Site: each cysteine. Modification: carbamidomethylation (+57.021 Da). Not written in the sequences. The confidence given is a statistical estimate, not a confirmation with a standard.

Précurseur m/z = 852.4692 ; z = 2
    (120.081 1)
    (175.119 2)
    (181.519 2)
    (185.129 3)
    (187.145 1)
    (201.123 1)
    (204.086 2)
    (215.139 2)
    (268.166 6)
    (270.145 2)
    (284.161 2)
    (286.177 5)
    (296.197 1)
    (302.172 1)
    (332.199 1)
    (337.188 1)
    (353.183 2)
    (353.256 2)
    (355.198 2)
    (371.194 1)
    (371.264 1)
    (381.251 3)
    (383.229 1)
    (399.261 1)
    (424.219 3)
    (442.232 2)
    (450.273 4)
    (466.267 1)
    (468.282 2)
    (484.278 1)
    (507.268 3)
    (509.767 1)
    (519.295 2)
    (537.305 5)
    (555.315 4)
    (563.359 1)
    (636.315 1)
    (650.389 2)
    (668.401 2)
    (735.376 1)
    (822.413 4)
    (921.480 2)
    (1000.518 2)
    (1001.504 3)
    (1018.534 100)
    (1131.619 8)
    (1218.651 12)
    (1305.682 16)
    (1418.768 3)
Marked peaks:
ion	m/z
imm F	120.081
y1	175.119
b2	185.129
internal TL-CO	187.145
internal LS	201.123
internal TL	215.139
b3-H2O	268.166
internal PVS	284.161
b3	286.177
internal TLS	302.172
a4	371.264
b4-H2O	381.251
internal PVSV	383.229
b4	399.261
b5-H2O	468.282
y4	507.268
y9²⁺	509.767
b6-H2O	555.315
y5	636.315
b7-H2O	668.401
y6	735.376
y7	822.413
y8	921.480
y9-H2O	1000.518
y9-NH3	1001.504
y9	1018.534
y10	1131.619
y11	1218.651
y12	1305.682
y13	1418.768
Best candidate: LATLSSIPVSVENFAR (very strong, 99%)
PTMs: none; Molecular formula: C76H126N20O24; Calculated mass: 1702.9254 Da; Precursor mass error: -0.9 ppm; Intensity explained: 83%; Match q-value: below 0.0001; Protein match: Glycosyltransferase family protein (TGME49_266320, S8EZ51); Residues: 229-244; Measured neutral mass: 1702.924 Da

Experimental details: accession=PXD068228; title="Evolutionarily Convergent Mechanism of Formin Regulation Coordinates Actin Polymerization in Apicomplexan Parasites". Material from Toxoplasma gondii ME49 was analysed. Experimental condition: strain: ME49; extract: in-gel tryptic digest. Digestion: trypsin. Run on Orbitrap Eclipse.